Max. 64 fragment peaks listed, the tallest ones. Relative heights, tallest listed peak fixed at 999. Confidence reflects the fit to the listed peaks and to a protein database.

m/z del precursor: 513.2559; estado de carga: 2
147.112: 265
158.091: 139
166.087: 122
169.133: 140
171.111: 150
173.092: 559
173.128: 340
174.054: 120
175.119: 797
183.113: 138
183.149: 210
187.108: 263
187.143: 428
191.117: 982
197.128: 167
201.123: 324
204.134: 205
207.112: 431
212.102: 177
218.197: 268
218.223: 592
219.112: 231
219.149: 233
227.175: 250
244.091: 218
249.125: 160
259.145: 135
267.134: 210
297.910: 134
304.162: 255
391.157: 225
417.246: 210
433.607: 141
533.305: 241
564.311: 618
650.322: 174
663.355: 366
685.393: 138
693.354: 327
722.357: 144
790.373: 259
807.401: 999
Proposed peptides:
1. AFNEFLER (confident)
Modified residues: none | Monoisotopic mass: 1024.4978 Da | Share of listed intensity explained: 40% | Cleavages seen: 6 of 7 | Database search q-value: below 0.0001 | From protein: Tumor necrosis factor alpha-induced protein 2 (TNFAIP2, Q03169) | Protein positions: 404-411 | Organism: Homo sapiens | Measured neutral mass: 1024.497 Da | Order not fixed by the main ion series: A1-F2
Ions assigned:
147.112: 265 = n/a
158.091: 139 = y1-NH3
166.087: 122 = n/a
169.133: 140 = n/a
171.111: 150 = n/a
173.092: 559 = n/a
173.128: 340 = n/a
174.054: 120 = n/a
175.119: 797 = y1
183.113: 138 = n/a
183.149: 210 = n/a
187.108: 263 = n/a
187.143: 428 = n/a
191.117: 982 = a2
197.128: 167 = n/a
201.123: 324 = n/a
204.134: 205 = n/a
207.112: 431 = n/a
212.102: 177 = n/a
218.197: 268 = n/a
218.223: 592 = n/a
219.112: 231 = b2
219.149: 233 = n/a
227.175: 250 = n/a
244.091: 218 = n/a
249.125: 160 = n/a
259.145: 135 = n/a
267.134: 210 = n/a
297.910: 134 = n/a
304.162: 255 = y2
391.157: 225 = n/a
417.246: 210 = y3
433.607: 141 = n/a
533.305: 241 = n/a
564.311: 618 = y4
650.322: 174 = n/a
663.355: 366 = n/a
685.393: 138 = n/a
693.354: 327 = y5
722.357: 144 = b6
790.373: 259 = y6-NH3
807.401: 999 = y6

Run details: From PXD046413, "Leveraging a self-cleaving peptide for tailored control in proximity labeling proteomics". Origin (species): Homo sapiens. Sample conditions: material: cells; extract: streptavidin pull-down of biotinylated proteins. The protease used was trypsin. Note that the instrument was Q Exactive HF. The software merged each recognised isotope cluster into one peak at charge 1.